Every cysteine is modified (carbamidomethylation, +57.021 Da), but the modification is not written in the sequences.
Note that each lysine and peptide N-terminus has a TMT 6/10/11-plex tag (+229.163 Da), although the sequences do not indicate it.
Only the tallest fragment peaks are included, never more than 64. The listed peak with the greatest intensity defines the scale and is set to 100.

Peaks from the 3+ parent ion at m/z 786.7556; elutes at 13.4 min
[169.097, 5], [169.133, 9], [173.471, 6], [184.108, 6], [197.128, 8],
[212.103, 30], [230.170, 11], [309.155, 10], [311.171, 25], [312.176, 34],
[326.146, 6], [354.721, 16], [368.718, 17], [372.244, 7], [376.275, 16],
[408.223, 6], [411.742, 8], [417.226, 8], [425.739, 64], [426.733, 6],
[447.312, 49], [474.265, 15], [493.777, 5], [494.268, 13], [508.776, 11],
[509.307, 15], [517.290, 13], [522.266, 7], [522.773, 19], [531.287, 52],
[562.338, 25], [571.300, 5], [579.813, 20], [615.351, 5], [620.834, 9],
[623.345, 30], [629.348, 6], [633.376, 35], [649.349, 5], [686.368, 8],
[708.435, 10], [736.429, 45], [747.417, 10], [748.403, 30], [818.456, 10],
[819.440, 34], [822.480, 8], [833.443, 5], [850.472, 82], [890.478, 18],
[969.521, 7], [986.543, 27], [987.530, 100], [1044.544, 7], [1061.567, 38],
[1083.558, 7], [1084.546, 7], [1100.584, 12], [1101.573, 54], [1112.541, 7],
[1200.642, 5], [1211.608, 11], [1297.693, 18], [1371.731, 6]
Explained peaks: 169.10 is int. PA, 169.13 is int. PV-CO, 184.11 is int. NP-CO, 197.13 is int. PV, 212.10 is int. NP, 230.17 is intact tag, 309.16 is int. PNP, 311.17 is int. NPV, 312.18 is b_4(2+), 326.15 is int. NPN, 368.72 is b_5(2+), 372.24 is b_2, 376.28 is y_1, 408.22 is int. PNPV, 417.23 is b_6-NH3(2+), 425.74 is b_6(2+), 447.31 is y_2, 474.27 is b_7(2+), 494.27 is y_8(2+), 509.31 is b_3, 522.27 is int. PNPVN, 522.77 is b_8-NH3(2+), 531.29 is b_8(2+), 562.34 is y_3, 571.30 is b_9-NH3(2+), 579.81 is b_9(2+), 620.83 is b_10-NH3(2+), 623.35 is b_4, 629.35 is b_10(2+), 633.38 is y_4, 649.35 is y_11(2+), 686.37 is b_11(2+), 708.44 is a_5, 736.43 is b_5, 748.40 is y_5, 819.44 is y_6, 822.48 is a_6, 833.44 is b_6-NH3, 850.47 is b_6, 890.48 is y_7, 969.52 is y_8-H2O, 987.53 is y_8, 1044.54 is b_8-NH3, 1061.57 is b_8, 1083.56 is y_9-H2O, 1084.55 is y_9-NH3, 1101.57 is y_9, 1200.64 is y_10, 1297.69 is y_11, 1371.73 is b_11
Suggested sequence: AAHNINPNPVNPAAN(deam)ADAK
Probability: 0.99
Modifications: deamidation on N15 | Formula: C96[13C]8H166N28[15N]2O32 | Calculated monoisotopic mass: 2357.2494 Da | Precursor mass error: -1.9 ppm | Intensity explained: 88% | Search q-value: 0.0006 | Taxon: Chaetomium thermophilum | Precursor neutral mass: 2357.245 Da

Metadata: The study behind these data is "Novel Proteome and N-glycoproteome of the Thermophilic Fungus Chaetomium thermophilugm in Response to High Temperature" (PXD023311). The sample was sourced from Thermochaetoides thermophila. The sample: strain: CGMCC 3.17990; material: mycelium; medium: CCM medium; time: 3 days growth; temperature: 30, 50 and 55 °C mixed in one TMT set; fraction: 13. Protease used: trypsin. Recorded with HCD fragmentation (instrument: Q Exactive Plus).